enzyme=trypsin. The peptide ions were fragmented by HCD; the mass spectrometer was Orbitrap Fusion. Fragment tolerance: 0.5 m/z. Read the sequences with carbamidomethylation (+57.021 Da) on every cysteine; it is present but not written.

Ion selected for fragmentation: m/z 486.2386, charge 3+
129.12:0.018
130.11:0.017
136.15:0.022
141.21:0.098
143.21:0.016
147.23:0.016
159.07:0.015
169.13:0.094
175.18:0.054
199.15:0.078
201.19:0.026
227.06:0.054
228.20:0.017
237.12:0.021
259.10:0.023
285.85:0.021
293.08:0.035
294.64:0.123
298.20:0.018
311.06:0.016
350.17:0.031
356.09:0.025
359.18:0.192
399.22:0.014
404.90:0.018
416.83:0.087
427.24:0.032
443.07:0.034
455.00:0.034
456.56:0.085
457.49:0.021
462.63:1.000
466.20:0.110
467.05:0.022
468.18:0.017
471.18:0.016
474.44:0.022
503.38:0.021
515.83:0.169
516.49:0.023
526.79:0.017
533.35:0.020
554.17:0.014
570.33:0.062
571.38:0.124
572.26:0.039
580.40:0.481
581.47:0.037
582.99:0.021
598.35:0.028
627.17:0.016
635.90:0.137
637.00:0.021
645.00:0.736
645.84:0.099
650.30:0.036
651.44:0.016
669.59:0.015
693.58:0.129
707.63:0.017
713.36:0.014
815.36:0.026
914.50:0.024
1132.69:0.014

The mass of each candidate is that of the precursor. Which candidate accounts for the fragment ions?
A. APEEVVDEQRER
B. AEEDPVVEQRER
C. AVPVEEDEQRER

APEEVVDEQRER, candidate A. b and y ions matched in the spectrum: 12 for A, 5 for B and 5 for C.

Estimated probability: 99%
Peak identities:
141.21 → a2
169.13 → b2
175.18 → y1
294.64 → y4(2+)
359.18 → y5(2+)
416.83 → y6(2+)
427.24 → b4
462.63 → y11(3+)
466.20 → y7(2+)
515.83 → y8(2+)
570.33 → y4-18
571.38 → y4-17 or y9-18(2+)
580.40 → y9(2+)
635.90 → y10-18(2+)
645.00 → y10(2+)
693.58 → y11(2+)
815.36 → y6-17
914.50 → y7-17